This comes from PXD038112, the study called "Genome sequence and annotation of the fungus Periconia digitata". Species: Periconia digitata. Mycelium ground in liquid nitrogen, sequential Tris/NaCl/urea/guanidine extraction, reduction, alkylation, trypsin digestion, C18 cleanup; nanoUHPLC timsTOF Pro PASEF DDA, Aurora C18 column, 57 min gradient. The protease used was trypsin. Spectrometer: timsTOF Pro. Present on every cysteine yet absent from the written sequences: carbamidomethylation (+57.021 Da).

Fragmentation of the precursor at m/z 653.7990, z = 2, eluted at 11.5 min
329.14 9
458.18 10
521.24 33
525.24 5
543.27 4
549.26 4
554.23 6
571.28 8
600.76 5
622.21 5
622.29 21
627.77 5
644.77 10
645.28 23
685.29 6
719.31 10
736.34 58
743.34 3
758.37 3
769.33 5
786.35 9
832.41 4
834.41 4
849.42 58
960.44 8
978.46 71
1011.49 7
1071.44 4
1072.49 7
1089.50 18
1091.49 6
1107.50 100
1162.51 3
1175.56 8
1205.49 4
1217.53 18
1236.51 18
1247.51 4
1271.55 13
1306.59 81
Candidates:
1. AQEELNTMQSR (99%)
PTMs: none | Chemical formula: C51H87N17O21S | Monoisotopic mass: 1305.5983 Da | From protein: Uncharacterized protein (PDIGIT_LOCUS12664, A0A9W4UPK0) | Position in protein: 1141-1151 | Protein's organism: Periconia digitata | Neutral mass: 1305.583 Da
Annotated peaks: y9 at 1107.50, prec at 1306.59, y8 at 978.46, y6 at 736.34, y7 at 849.42, y4 at 521.24, prec-NH3++ at 645.28, y5 at 622.29, y9-H2O at 1089.50, y10-H2O at 1217.53, y6-NH3 at 719.31, b4 at 458.18, b3 at 329.14, b7 at 786.35, b5 at 571.28, y8-H2O at 960.44, b5-NH3 at 554.23, b7-NH3 at 769.33, a5 at 543.27, y7-NH3 at 832.41